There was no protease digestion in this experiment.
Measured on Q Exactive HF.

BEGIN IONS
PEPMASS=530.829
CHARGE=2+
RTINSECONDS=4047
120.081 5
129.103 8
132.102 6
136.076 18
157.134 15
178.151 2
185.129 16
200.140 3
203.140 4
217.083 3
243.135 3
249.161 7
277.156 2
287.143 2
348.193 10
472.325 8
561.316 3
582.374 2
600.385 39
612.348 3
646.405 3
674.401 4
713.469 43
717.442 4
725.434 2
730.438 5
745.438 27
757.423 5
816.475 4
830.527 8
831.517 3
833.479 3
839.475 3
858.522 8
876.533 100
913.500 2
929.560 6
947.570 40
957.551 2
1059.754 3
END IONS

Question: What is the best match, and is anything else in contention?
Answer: LAYLQRIAL
Conf.: confident, 99%
Not ruled out: none in contention

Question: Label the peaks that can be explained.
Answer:
132.102,y1
136.076,imm. Y
157.134,a2
185.129,b2
203.140,y2
249.161,internal YL-CO
277.156,internal YL
348.193,b3
472.325,y4
561.316,internal YLQR
600.385,y5
713.469,y6
717.442,a6
745.438,b6
830.527,a7
858.522,b7
876.533,y7
929.560,b8
947.570,y8